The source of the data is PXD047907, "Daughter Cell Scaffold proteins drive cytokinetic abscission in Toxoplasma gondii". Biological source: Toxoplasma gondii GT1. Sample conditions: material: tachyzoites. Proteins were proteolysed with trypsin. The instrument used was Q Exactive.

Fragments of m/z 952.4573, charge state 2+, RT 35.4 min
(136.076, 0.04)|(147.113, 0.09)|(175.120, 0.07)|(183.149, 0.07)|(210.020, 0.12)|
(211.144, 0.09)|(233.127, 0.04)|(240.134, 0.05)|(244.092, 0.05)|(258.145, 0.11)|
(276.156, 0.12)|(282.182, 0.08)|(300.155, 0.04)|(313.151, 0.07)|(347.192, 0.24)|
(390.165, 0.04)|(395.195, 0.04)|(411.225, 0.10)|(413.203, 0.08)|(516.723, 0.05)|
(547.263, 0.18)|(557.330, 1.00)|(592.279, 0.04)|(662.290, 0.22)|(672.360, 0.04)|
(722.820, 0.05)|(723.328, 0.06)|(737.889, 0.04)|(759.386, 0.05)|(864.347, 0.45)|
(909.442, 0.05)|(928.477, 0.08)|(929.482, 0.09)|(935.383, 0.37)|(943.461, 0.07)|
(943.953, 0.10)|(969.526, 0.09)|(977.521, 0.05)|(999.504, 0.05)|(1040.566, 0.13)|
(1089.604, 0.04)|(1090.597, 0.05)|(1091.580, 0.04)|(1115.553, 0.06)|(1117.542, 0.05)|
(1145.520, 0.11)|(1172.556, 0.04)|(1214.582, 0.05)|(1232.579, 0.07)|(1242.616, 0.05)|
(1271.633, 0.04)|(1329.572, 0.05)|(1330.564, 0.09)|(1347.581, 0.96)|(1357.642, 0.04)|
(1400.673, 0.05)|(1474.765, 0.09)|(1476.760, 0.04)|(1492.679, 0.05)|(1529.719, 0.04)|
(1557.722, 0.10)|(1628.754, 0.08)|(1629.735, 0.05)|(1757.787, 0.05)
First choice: RGFADDSDAPLSDPLAEK (prob. 99%)
Formula: C81H126N22O31
Error: +2.2 ppm
Species: Toxoplasma gondii
Neutral mass: 1902.900 Da
Order not fixed by the main ion series: R1-D5, S7-D8
Marked peaks: y1 at 147.113 | int PL-CO at 183.149 | int PL at 211.144 | y2-H2O at 258.145 | y2 at 276.156 | int APL at 282.182 | y3 at 347.192 | int PLAE at 411.225 | int PLSD at 413.203 | b10²⁺ at 516.723 | b5 at 547.263 | y5 at 557.330 | b6 at 662.290 | y6 at 672.360 | b14²⁺ at 722.820 | b14²⁺ isotope at 723.328 | y7 at 759.386 | b8 at 864.347 | b9 at 935.383 | y9 at 969.526 | y10 at 1040.566 | b11 at 1145.520 | y12 at 1242.616 | b13-H2O at 1329.572 | b13-NH3 at 1330.564 | b13 at 1347.581 | y13 at 1357.642 | a15 at 1529.719 | b15 at 1557.722 | b16 at 1628.754 | b17 at 1757.787